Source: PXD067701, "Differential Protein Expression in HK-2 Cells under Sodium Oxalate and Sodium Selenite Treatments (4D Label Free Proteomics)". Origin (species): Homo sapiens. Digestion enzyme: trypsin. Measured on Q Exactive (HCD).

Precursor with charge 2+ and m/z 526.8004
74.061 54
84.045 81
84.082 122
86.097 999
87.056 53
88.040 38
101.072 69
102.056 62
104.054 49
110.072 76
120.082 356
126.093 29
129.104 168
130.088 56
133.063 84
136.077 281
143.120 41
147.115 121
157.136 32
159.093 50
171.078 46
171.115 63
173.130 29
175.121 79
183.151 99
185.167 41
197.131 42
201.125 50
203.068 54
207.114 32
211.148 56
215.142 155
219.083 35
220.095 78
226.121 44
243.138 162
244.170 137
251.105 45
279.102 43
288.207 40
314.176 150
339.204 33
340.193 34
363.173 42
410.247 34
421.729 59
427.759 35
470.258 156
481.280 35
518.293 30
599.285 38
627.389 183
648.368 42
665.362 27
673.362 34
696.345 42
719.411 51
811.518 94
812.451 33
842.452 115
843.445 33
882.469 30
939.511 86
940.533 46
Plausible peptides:
- LGYAQYLPK, 0.99
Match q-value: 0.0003
Organism: Homo sapiens
Residues whose order the peaks leave open: Q5-Y6
Annotation:
immonium Q-NH3	84.045
immonium K-NH3	84.082
immonium L/I	86.097
immonium Q	101.072
y(1)-H2O	129.104
y(1)-NH3	130.088
immonium Y	136.077
a(2)	143.120
y(1)	147.115
b(2)	171.115
y(2)	244.170
internal YAQ	363.173
y(8)^2	470.258
prec-NH3^2	518.293
y(5)	648.368
b(6)	696.345
y(6)	719.411
y(7)	882.469
y(8)	939.511